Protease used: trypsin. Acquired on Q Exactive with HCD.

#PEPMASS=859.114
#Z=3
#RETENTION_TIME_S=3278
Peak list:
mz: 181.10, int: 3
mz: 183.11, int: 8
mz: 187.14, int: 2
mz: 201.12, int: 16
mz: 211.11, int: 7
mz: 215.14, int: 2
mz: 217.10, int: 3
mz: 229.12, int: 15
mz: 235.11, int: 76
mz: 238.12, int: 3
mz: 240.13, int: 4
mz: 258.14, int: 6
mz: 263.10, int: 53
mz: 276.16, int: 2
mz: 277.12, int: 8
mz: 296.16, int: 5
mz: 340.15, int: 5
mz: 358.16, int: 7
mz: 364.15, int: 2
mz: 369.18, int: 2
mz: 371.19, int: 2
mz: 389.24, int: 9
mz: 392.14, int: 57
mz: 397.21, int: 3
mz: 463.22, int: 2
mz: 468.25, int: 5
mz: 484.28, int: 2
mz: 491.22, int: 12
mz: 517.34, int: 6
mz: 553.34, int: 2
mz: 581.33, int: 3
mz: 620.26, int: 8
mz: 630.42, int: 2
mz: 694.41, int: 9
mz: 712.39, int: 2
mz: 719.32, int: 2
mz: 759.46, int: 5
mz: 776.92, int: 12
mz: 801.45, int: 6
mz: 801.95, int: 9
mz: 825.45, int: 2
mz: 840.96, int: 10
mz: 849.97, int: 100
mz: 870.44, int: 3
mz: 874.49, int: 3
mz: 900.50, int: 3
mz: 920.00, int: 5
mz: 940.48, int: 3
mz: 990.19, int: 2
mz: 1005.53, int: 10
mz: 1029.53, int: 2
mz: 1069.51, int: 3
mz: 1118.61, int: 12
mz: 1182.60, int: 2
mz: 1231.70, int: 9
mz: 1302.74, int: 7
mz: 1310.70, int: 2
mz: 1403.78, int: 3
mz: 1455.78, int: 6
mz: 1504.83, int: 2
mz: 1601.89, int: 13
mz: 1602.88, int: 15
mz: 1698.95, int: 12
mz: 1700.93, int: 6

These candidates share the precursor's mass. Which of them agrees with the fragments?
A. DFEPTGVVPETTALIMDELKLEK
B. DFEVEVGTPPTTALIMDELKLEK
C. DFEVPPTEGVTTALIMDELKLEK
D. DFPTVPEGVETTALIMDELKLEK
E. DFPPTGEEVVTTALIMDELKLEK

Choice B (DFEVEVGTPPTTALIMDELKLEK). Compare the matched b and y ions: 14 for A, 22 for B, 15 for C, 13 for D and 13 for E.

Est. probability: 0.99
Fragment ions:
849.97: y15++
235.11: a2+
392.14: b3+
263.10: b2+
201.12: internal EV-CO
1602.88: y14+ iso1
229.12: internal EV
1601.89: y14+
1698.95: y15+
491.22: b4+
1118.61: y9+
840.96: y15-H2O++
1005.53: y8+
389.24: y3+
1231.70: y10+
801.95: y14++ iso1
277.12: internal FE
620.26: b5+
1302.74: y11+
211.11: internal EV-H2O
358.16: internal EVE
258.14: y2-H2O+
801.45: y14++
517.34: y4+
340.15: internal EVE-H2O
296.16: internal TPP
759.46: y6+
920.00: y17-H2O++
468.25: internal PPTTA
397.21: internal TPPT
874.49: y7+
581.33: internal PPTTAL
1403.78: y12+
900.50: y16++
1504.83: y13+
463.22: a4+
630.42: y5+
364.15: a3+
719.32: b6+
484.28: internal PTTAL
276.16: y2+
371.19: internal PTTA